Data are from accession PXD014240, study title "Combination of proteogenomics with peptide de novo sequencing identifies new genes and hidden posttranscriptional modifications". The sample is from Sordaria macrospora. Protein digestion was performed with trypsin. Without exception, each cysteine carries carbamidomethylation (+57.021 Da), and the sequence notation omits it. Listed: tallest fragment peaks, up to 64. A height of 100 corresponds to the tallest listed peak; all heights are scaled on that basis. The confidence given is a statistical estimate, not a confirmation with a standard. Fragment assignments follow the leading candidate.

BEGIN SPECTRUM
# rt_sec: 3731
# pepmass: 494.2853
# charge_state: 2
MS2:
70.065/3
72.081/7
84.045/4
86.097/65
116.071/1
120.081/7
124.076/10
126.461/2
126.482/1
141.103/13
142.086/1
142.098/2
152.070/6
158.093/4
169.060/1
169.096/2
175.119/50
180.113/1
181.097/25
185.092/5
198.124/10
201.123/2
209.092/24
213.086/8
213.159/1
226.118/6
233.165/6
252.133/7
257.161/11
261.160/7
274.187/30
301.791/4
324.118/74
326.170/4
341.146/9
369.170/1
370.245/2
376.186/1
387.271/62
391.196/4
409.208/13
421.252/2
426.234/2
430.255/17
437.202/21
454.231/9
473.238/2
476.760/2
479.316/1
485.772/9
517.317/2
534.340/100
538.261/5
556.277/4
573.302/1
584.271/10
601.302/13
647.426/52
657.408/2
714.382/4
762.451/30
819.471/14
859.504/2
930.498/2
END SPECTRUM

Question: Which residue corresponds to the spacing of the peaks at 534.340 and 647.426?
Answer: A difference of 113.086 is observed; it matches leucine or isoleucine (L/I), residue mass 113.084.

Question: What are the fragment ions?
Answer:
70.065 Imm-P
72.081 Imm-V
84.045 Imm-E-H2O
86.097 Imm-L/I
120.081 Imm-F
233.165 LF-CO internal
257.161 y(2)-NH3
261.160 LF internal
274.187 y(2)
324.118 b(3)-NH3
341.146 b(3)
370.245 y(3)-NH3
387.271 y(3)
426.234 a(4)
437.202 b(4)-NH3
454.231 b(4)
485.772 precursor-NH3(2+)
517.317 y(4)-NH3
534.340 y(4)
573.302 a(5)
584.271 b(5)-NH3
601.302 b(5)
647.426 y(5)
714.382 b(6)

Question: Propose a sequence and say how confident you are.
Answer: {"NPELFLRV": "good, 95%"}